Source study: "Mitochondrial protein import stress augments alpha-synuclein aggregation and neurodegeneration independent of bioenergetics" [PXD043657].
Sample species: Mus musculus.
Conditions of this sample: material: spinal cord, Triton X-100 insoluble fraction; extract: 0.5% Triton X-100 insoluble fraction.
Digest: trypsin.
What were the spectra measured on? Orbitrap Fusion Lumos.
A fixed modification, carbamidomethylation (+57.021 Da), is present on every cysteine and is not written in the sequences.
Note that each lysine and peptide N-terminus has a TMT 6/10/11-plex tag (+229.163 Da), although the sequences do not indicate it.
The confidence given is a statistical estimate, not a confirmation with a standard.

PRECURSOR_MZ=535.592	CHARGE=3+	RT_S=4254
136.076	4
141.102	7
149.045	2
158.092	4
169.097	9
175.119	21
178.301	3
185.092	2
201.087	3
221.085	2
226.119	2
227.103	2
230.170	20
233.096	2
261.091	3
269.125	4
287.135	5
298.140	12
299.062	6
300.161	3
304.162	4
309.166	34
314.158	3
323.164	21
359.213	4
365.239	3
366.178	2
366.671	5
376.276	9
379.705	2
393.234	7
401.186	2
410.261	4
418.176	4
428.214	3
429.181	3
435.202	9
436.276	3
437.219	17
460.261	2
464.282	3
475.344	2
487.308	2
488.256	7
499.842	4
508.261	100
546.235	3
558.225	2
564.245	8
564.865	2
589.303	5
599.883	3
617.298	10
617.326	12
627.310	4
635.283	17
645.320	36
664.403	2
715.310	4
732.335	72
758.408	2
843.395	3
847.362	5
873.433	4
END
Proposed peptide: YDHLDPAEMER (0.99)
Mods: only the fixed ones
Elemental formula: C66[13C]4H106N17[15N]O23S
Calculated mass: 1603.7503 Da
Order not shown by the fragments: none
Peak annotations: imm Y 136.076, int PA-CO 141.102, y1-NH3 158.092, int PA 169.097, y1 175.119, int AE 201.087, cleaved tag 230.170, int EM-CO 233.096, int EM 261.091, y2-NH3 287.135, int PAE 298.140, y2 304.162, b3-H2O++ 314.158, b3++ 323.164, a1 365.239, int DHL 366.178, y6++ 366.671, b4++ 379.705, b1 393.234, y3-NH3 418.176, b5-H2O++ 428.214, int PAEM 429.181, y3 435.202, b5++ 437.219, b2 508.261, y4-H2O 546.235, int PAEME 558.225, y4 564.245, a3 617.326, b3-H2O 627.310, y5 635.283, b3 645.320, y6-NH3 715.310, y6 732.335, b4 758.408, y7 847.362, b5 873.433